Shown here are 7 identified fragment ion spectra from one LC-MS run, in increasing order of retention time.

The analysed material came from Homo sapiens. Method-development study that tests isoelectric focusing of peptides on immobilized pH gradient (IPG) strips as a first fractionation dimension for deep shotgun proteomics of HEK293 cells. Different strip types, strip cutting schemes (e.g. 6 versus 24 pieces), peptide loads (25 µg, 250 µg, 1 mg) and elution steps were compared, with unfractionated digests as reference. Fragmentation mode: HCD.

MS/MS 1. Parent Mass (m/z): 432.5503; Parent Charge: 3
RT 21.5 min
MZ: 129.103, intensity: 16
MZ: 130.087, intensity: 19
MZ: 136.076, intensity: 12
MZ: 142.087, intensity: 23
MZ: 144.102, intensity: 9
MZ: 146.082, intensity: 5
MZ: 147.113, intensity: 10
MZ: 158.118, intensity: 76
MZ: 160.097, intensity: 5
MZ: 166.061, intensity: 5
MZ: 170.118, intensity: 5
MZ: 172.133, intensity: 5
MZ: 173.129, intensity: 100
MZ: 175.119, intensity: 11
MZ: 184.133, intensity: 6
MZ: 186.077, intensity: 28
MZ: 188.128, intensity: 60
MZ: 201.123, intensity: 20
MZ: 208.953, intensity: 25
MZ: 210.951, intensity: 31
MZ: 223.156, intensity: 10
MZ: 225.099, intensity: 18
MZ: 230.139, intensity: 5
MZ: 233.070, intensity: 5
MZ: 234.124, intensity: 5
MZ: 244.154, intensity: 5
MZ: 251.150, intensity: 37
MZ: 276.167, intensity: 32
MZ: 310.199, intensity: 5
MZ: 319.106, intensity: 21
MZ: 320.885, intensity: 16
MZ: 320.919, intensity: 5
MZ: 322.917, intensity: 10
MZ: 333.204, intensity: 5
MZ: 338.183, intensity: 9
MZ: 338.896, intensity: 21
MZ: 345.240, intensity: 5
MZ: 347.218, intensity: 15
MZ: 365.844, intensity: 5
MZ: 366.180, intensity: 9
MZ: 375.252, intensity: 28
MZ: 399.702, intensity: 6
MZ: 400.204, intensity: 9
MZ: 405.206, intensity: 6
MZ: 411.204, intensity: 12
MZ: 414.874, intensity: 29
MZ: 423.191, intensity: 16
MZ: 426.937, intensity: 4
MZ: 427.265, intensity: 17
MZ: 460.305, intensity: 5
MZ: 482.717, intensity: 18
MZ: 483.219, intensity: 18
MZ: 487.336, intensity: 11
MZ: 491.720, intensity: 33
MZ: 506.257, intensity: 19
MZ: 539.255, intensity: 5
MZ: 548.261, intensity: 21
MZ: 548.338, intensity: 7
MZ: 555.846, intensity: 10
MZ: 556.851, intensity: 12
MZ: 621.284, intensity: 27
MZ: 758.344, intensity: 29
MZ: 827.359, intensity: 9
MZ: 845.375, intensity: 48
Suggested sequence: SLLHSHDTETR
How sure: 99%
Theoretical neutral mass: 1294.6266 Da
Backbone bonds with an ion: 9 of 10
From protein: Guanine nucleotide-exchange factor SEC12 (PREB, Q9HCU5)
Species: Homo sapiens
Order not shown by the fragments: S1-L2
Labelled peaks:
ion	m/z
a2	173.13
y1	175.12
b2	201.12
y2	276.17
b6++	338.18
y9+++	365.84
y3	405.21
y7++	423.19
y8-H2O++	482.72
y8-H2O++ isotope	483.22
y8++	491.72
y4	506.26
y9-H2O++	539.26
y9++	548.26
y5	621.28
y6	758.34
y7-H2O	827.36
y7	845.38

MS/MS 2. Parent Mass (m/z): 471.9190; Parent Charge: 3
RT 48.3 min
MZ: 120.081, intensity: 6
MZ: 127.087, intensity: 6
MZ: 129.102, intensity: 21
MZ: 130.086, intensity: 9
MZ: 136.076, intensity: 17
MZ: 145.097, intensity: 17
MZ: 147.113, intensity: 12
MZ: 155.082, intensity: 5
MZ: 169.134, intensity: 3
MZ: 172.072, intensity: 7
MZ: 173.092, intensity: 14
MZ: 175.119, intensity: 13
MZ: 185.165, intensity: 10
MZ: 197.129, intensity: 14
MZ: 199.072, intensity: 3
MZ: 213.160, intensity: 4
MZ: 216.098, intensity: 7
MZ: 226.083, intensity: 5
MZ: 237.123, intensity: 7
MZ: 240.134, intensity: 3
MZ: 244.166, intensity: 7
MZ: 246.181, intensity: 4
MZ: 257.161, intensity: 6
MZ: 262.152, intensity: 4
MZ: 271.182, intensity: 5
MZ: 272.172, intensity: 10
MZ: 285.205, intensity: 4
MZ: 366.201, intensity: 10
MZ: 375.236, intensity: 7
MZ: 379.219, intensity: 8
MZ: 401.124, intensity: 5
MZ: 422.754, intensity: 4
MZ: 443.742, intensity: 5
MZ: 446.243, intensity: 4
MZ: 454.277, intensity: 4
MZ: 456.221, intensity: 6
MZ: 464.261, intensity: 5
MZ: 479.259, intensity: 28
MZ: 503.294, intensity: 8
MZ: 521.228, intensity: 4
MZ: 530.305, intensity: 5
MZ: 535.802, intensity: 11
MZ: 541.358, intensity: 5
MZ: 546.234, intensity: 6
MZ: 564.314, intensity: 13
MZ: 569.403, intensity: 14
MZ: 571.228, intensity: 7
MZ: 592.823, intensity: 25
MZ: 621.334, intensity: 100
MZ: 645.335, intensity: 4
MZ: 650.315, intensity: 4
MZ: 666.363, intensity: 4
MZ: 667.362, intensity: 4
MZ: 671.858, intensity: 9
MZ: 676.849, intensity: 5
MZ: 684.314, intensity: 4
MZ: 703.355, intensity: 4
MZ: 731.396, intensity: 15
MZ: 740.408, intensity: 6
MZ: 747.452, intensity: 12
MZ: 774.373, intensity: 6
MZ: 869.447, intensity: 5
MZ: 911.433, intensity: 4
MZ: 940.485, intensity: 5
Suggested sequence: ATGGGLAESELRPR
How sure: 99%
Theoretical neutral mass: 1412.7372 Da
Backbone bonds with an ion: 11 of 13
From protein: Protein O-mannosyl-transferase 2 (POMT2, Q9UKY4)
Species: Homo sapiens
Order not shown by the fragments: S9-E10, L11-R12
Labelled peaks:
ion	m/z
a2	145.10
b2-H2O	155.08
int GGG	172.07
b2	173.09
y1	175.12
int TGG	216.10
y4++	271.18
y2	272.17
y6++	379.22
y7++	443.74
y8++	479.26
y9++	535.80
y4	541.36
y10++	564.31
y11++	592.82
y12++	621.33
y13++	671.86
y6-NH3	740.41
y7-NH3	869.45
y8-NH3	940.49

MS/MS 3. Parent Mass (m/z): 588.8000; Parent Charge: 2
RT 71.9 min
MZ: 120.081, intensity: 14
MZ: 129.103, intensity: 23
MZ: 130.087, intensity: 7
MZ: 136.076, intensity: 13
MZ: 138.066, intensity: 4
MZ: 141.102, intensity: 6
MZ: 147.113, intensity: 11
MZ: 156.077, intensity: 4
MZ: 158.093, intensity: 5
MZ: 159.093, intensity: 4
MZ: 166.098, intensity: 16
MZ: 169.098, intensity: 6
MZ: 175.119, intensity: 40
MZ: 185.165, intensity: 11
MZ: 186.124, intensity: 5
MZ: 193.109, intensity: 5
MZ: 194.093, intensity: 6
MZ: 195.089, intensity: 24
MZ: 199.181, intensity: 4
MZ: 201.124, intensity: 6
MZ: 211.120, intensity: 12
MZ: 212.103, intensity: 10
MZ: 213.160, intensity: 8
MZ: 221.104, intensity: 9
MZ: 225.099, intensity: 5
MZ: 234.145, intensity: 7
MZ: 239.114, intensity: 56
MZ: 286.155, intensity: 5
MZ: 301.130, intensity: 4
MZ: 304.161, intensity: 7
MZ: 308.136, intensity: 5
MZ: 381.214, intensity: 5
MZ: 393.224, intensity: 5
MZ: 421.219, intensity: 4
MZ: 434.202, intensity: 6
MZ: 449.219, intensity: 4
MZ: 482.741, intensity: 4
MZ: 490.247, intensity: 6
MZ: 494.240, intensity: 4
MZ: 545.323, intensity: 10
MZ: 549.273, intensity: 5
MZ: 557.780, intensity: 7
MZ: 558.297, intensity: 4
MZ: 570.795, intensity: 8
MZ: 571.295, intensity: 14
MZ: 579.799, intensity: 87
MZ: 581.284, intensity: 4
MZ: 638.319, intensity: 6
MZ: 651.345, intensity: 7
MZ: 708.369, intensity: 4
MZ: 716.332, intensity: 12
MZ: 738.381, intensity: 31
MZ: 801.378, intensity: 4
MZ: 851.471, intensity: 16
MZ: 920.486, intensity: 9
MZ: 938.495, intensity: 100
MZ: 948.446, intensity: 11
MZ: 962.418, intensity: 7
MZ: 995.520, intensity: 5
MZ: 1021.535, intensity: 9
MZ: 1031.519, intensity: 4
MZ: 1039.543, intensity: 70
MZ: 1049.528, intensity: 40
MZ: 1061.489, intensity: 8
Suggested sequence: HTSISSLFER
How sure: 90%
Theoretical neutral mass: 1175.5935 Da
Backbone bonds with an ion: 7 of 9
From protein: Tubulin gamma-1 chain (TUBG1, P23258)
Species: Homo sapiens
Order not shown by the fragments: S6-F8
Labelled peaks:
ion	m/z
immonium F	120.08
y1-NH3	158.09
y1	175.12
int SI	201.12
a2	211.12
b2-H2O	221.10
b2	239.11
y2-H2O	286.16
y2	304.16
b3-H2O	308.14
b4-H2O	421.22
y3-NH3	434.20
precursor-H2O++	579.80
y5	651.35
b7-H2O	708.37
y6	738.38
y7	851.47
y8-H2O	920.49
y8	938.50
y9-H2O	1021.54
y9	1039.54

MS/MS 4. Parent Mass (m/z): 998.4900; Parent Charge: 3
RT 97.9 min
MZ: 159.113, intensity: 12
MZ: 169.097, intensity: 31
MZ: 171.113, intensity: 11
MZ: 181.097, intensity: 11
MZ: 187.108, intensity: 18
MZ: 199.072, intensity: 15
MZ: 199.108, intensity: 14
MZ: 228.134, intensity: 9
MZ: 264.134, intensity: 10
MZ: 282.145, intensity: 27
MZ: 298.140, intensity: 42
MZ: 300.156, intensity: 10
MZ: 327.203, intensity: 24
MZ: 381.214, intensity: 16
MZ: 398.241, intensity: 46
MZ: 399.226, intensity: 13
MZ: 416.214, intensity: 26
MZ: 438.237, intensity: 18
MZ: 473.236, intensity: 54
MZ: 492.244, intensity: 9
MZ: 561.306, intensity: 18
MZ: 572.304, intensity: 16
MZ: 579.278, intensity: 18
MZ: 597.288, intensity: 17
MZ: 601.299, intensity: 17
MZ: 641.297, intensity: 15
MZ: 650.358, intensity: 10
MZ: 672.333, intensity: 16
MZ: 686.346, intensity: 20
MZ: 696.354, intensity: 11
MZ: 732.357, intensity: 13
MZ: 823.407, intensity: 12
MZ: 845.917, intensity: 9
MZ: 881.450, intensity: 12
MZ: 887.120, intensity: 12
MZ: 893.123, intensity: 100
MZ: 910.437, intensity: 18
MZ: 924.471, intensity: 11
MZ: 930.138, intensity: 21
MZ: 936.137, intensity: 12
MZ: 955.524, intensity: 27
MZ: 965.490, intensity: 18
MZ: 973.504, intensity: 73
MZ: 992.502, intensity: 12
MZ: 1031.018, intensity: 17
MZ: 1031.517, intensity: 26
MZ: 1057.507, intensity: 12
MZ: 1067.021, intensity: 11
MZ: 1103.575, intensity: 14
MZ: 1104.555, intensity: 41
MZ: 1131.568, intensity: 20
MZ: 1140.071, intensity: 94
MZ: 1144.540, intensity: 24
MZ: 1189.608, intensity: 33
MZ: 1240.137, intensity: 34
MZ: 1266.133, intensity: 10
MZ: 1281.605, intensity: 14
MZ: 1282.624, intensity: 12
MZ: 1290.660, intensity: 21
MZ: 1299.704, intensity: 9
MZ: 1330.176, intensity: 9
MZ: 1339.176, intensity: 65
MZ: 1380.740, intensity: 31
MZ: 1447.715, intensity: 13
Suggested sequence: VSEPTTVAFDVRPGGVVHSFSHNVGPGDK selected as M+1
How sure: 90%
Theoretical neutral mass: 2991.4839 Da
Backbone bonds with an ion: 19 of 28
From protein: Myeloid-derived growth factor (MYDGF, Q969H8)
Species: Homo sapiens
Order not shown by the fragments: V1-S2, V11-R12, P13-V17, P26-K29
Labelled peaks:
ion	m/z
a2	159.11
b2-H2O	169.10
int VA	171.11
int PT-H2O	181.10
b2	187.11
int PT	199.11
int PTT-H2O	282.15
b3-H2O	298.14
int PTT	300.16
int PTTV	399.23
y4	416.21
y5	473.24
y6	572.30
b6-H2O	597.29
y12++	641.30
y7	686.35
b7-H2O	696.35
y8	823.41
y17++	845.92
y26+++	893.12
y9	910.44
y27+++	936.14
y19++	973.50
precursor-NH3+++	992.50
y20++	1031.02
y20++ isotope	1031.52
y10	1057.51
y21++	1104.56
y22-NH3++	1131.57
y22++	1140.07
y11	1144.54
y23++	1189.61
y24++	1240.14
y12	1281.61
y25++	1290.66
y26-H2O++	1330.18
y26++	1339.18

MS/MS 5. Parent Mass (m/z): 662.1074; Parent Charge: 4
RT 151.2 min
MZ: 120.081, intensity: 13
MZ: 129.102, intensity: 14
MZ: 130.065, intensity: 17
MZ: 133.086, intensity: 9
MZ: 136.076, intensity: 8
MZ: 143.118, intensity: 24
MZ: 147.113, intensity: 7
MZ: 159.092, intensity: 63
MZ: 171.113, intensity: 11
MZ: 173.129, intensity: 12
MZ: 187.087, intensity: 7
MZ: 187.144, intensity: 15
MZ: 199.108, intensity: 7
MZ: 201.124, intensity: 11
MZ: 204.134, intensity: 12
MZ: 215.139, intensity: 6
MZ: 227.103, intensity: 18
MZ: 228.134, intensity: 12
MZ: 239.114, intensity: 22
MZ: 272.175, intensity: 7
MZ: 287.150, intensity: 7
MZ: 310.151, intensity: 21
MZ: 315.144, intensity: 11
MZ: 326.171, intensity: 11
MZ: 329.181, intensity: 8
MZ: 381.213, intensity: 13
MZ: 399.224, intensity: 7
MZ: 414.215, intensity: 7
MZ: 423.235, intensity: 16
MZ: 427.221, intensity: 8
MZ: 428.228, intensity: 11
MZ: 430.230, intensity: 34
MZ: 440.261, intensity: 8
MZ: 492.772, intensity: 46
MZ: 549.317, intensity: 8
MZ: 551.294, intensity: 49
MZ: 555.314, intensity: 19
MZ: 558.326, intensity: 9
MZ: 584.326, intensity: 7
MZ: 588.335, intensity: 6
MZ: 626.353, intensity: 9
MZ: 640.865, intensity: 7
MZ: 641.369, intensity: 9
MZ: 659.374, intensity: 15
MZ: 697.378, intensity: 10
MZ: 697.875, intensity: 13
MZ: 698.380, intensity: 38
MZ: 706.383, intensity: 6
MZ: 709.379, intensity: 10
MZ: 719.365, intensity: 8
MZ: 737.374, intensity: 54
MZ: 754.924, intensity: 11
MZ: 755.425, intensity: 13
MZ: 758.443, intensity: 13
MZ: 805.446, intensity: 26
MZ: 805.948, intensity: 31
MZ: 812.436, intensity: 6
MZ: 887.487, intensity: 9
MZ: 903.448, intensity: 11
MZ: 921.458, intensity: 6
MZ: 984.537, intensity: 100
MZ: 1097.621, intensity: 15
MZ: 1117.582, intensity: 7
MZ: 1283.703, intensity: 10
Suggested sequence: THALQWPSLTVQWLPEVTKPEGK
How sure: 99%
Theoretical neutral mass: 2644.4013 Da
Backbone bonds with an ion: 17 of 22
From protein: Histone-binding protein RBBP7 (RBBP7, Q16576)
Species: Homo sapiens
Order not shown by the fragments: T1-H2, P7-S8, L9-V11, P20-E21
Labelled peaks:
ion	m/z
y1-H2O	129.10
y1	147.11
immonium W	159.09
int SL-CO	173.13
int LT-CO	187.14
int PE-CO	199.11
int SL	201.12
y2	204.13
int LT	215.14
int PE	227.10
int VQ	228.13
b2	239.11
int QW-CO	287.15
b3	310.15
int QW	315.14
int PEV	326.17
int TVQ	329.18
int PSLT	399.22
int VQW	414.22
b4	423.24
int PEVT	427.22
int LQW	428.23
y4	430.23
y9++	492.77
y10++	549.32
b5	551.29
int PEVTK	555.31
y5	558.33
int PSLTVQ	626.35
y6-H2O	641.37
y6	659.37
y12-H2O++	697.38
y12-NH3++	697.88
y12++	706.38
a6	709.38
b6-H2O	719.37
b6	737.37
y7	758.44
y8	887.49
b8-H2O	903.45
b8	921.46
y9	984.54
y10	1097.62
b10-H2O	1117.58
y11	1283.70

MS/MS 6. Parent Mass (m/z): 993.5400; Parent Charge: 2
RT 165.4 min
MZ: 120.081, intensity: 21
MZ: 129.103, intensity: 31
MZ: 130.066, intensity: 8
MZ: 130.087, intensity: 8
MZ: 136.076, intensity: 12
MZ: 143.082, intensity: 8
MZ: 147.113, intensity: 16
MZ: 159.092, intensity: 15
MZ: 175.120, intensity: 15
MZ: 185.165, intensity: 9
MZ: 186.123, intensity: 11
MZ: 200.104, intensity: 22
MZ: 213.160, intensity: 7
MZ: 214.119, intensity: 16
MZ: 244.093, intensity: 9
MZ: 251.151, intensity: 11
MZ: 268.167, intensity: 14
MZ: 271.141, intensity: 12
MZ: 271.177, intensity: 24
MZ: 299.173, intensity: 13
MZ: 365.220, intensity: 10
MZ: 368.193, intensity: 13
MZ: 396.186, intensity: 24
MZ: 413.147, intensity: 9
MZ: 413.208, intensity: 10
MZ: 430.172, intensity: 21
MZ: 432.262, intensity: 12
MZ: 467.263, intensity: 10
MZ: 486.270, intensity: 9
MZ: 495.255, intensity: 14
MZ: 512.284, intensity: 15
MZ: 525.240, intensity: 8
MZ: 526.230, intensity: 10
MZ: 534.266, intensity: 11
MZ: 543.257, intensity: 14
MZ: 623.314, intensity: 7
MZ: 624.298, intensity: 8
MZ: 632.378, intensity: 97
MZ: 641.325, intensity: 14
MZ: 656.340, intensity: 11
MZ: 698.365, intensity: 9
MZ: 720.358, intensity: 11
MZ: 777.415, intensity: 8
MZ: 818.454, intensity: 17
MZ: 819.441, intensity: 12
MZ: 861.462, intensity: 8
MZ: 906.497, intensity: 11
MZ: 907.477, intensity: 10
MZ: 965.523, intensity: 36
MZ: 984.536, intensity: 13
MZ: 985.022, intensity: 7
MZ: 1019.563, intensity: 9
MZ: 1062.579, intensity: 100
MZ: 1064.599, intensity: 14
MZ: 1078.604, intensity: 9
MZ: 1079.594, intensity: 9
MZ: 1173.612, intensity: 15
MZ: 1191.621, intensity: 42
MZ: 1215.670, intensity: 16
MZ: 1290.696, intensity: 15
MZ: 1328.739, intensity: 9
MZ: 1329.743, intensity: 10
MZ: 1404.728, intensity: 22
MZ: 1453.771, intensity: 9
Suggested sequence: [Acetyl]-IKAAGVNVEPFWPGLFAK
How sure: 90%
Theoretical neutral mass: 1985.0775 Da
Backbone bonds with an ion: 9 of 17
From protein: Large ribosomal subunit protein P1 (RPLP1, P05386)
Species: Homo sapiens
Order not shown by the fragments: I1-V6, P13-L15, F16-A17
Labelled peaks:
ion	m/z
immonium F	120.08
y1-H2O	129.10
y1-NH3	130.09
int AA	143.08
y1	147.11
immonium W	159.09
int VN-CO	186.12
int AAG	200.10
int VN	214.12
int PGL	268.17
int GVN	271.14
int KAA	271.18
int AAGV	299.17
y3	365.22
int PGLFA	486.27
y6	632.38
int PFWPGL	698.37
y7	818.45
b9-H2O	906.50
b9-NH3	907.48
y8	965.52
precursor-H2O++	984.54
precursor-NH3++	985.02
y9	1062.58
y10-H2O	1173.61
y10	1191.62
y11	1290.70
y12	1404.73

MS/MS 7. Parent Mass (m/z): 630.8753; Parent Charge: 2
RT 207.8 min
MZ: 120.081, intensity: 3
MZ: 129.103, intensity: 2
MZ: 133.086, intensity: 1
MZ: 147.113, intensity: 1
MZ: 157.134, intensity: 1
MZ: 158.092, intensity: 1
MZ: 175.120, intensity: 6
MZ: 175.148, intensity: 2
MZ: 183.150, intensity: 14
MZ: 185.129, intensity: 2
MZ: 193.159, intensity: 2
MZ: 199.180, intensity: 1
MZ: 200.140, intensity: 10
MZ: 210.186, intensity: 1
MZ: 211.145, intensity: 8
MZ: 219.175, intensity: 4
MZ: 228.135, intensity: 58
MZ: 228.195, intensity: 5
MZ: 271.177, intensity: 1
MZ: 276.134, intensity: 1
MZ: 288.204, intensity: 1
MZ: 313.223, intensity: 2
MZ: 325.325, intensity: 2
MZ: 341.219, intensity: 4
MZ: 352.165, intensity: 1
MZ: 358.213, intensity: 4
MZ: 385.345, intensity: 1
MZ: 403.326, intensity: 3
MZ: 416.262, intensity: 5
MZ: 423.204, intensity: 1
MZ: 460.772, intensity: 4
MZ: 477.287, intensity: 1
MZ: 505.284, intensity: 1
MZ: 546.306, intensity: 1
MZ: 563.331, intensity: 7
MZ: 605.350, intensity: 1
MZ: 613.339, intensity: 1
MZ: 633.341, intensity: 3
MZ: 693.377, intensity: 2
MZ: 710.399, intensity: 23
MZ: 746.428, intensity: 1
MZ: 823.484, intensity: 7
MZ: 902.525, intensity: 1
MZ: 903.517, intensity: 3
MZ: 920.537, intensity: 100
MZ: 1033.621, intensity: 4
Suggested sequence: [Carbamyl]-ALLPIFFGALR
How sure: 99%
Theoretical neutral mass: 1259.7390 Da
Backbone bonds with an ion: 8 of 10
From protein: Signal peptide peptidase (HM13, Q8TCT9)
Species: Homo sapiens
Order not shown by the fragments: A1-L2, G8-A9
Labelled peaks:
ion	m/z
immonium F	120.08
int AL-CO	157.13
y1-NH3	158.09
y1	175.12
int LP-CO	183.15
int AL	185.13
a2	200.14
int LP	211.15
b2	228.14
y2-NH3	271.18
int FGA	276.13
y2	288.20
a3	313.22
b3	341.22
int FFG	352.17
int PIF	358.21
y4	416.26
int FFGA	423.20
y8++	460.77
int PIFF	505.28
y5-NH3	546.31
y5	563.33
int PIFFGA	633.34
y6-NH3	693.38
y6	710.40
y7	823.48
y8-NH3	903.52
y8	920.54
y9	1033.62